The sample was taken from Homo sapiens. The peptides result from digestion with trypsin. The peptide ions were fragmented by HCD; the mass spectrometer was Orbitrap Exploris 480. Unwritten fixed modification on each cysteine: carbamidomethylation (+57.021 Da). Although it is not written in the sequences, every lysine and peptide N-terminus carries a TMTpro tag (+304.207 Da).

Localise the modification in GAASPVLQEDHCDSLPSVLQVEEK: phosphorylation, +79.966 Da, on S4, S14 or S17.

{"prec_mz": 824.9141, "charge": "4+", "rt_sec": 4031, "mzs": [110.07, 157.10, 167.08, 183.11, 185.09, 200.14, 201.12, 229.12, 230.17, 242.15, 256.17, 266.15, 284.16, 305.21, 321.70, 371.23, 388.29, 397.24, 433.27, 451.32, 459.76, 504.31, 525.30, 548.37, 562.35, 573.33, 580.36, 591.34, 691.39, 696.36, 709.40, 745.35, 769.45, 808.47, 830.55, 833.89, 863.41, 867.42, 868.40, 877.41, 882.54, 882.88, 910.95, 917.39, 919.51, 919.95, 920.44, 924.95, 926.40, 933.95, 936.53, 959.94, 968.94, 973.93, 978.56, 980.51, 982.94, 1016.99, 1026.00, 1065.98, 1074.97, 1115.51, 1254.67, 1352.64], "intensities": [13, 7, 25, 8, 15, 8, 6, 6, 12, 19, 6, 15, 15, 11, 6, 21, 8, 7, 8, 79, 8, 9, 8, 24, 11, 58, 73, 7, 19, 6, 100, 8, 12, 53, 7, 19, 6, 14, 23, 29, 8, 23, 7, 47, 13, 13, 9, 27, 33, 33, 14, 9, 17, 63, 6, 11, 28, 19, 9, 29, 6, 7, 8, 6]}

The evidence from b6+ at 867.42, b13++ at 882.88 and b7+ at 980.51 fits S4 and not S14. S4, not S17, is consistent with b13++ at 882.88, b14++ at 926.40 and b15++ at 982.94. So it is S4: GAAS[Phospho]PVLQEDHCDSLPSVLQVEEK.

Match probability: 99%
Identified fragments:
110.07 → H immonium
157.10 → int. PS-CO
167.08 → int. PS-H2O
183.11 → int. SL-H2O
185.09 → int. PS
201.12 → int. SL
229.12 → int. VE
242.15 → int. LQ
266.15 → int. PSV-H2O
284.16 → int. PSV
305.21 → intact tag
397.24 → int. LPSV
433.27 → b2+
451.32 → y1+
459.76 → y5-H2O++
504.31 → b3+
525.30 → int. PSVLQ
562.35 → y2-H2O+
573.33 → b4-H3PO4+
580.36 → y2+
691.39 → y3-H2O+
696.36 → b11-H3PO4++
709.40 → y3+
745.35 → b11++
769.45 → b6-H3PO4+
808.47 → y4+
833.89 → b13-H3PO4++
867.42 → b6+
877.41 → b14-H3PO4++
882.54 → b7-H3PO4+
882.88 → b13++
917.39 → b14-H2O++
919.51 → y5-NH3+
926.40 → b14++
933.95 → b15-H3PO4++
936.53 → y5+
973.93 → b15-H2O++
980.51 → b7+
982.94 → b15++
1026.00 → b17-H3PO4++
1065.98 → b17-H2O++
1074.97 → b17++
1115.51 → b18-H2O++
1254.67 → b10-H3PO4+
1352.64 → b10+